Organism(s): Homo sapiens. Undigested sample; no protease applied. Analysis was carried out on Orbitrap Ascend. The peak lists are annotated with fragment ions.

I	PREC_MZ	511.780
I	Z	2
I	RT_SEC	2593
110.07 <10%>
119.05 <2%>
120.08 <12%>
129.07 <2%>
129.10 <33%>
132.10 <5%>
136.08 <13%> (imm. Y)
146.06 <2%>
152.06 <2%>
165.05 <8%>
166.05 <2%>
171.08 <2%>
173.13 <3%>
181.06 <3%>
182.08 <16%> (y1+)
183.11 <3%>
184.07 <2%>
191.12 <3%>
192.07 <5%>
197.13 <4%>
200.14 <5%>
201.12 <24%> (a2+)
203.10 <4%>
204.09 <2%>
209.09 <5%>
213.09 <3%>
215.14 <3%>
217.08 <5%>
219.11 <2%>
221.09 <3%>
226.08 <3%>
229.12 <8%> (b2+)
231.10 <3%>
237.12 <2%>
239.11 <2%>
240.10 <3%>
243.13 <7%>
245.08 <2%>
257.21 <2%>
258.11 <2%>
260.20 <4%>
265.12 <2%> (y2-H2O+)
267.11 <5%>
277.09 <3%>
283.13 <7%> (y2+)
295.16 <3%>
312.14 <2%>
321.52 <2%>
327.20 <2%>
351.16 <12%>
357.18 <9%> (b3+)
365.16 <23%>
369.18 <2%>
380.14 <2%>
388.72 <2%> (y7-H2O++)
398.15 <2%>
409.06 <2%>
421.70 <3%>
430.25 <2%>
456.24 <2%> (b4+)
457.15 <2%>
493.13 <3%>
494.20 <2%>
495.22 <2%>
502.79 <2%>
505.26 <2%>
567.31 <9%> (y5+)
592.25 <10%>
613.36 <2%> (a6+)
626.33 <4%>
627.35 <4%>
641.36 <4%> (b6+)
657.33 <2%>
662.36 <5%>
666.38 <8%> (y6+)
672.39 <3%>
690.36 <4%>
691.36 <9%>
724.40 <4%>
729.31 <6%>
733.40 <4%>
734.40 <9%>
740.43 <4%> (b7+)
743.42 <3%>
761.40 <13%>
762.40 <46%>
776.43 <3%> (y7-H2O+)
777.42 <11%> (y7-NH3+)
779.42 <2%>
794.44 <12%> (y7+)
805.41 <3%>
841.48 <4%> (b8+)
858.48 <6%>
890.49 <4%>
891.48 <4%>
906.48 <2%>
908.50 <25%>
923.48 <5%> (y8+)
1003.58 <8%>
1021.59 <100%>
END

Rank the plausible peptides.
VEQVKGVTY
Probability correct: 99%